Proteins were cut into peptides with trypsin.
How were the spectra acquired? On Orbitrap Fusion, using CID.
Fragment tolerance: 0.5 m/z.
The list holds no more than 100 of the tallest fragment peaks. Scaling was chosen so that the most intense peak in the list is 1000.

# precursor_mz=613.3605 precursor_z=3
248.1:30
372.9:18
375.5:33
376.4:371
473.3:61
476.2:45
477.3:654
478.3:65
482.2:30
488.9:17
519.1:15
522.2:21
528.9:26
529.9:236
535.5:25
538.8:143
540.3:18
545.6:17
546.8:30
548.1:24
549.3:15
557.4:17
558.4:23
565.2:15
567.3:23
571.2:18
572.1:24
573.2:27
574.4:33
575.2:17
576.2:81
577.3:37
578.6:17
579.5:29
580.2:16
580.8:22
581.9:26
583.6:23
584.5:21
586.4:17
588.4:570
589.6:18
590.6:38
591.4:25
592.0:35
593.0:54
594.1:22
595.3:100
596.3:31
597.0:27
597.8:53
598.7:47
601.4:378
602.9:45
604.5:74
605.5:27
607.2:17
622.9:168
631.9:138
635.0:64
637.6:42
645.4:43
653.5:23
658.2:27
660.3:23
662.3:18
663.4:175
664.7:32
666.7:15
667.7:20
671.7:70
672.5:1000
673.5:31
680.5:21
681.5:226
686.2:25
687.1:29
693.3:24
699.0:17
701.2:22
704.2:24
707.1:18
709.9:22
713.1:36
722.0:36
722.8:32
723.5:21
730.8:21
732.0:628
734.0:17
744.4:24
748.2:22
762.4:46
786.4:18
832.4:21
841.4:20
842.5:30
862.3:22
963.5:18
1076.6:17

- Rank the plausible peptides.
  [TMT6plex]-EFEGK[Acetyl]TLVSVTK[TMT6plex], probability 99%

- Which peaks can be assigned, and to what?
  376.4 y1, 477.3 y2, 529.9 b7-H2O++, 538.8 b7++, 576.2 y3, 577.3 y3 M+1, 588.4 b8++, 622.9 b9-H2O++, 631.9 b9++, 663.4 y4, 672.5 b10-H2O++, 681.5 b10++, 732.0 b11++, 762.4 y5, 862.3 b5

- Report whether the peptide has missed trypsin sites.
  None.

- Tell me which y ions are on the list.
  y1, y2, y3, y4 and y5.

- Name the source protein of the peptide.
  Putative heat shock protein HSP 90-alpha A4 (HSP90AA4P, Q58FG1), residues 243 to 254; it is shared, with other genes numbering 1.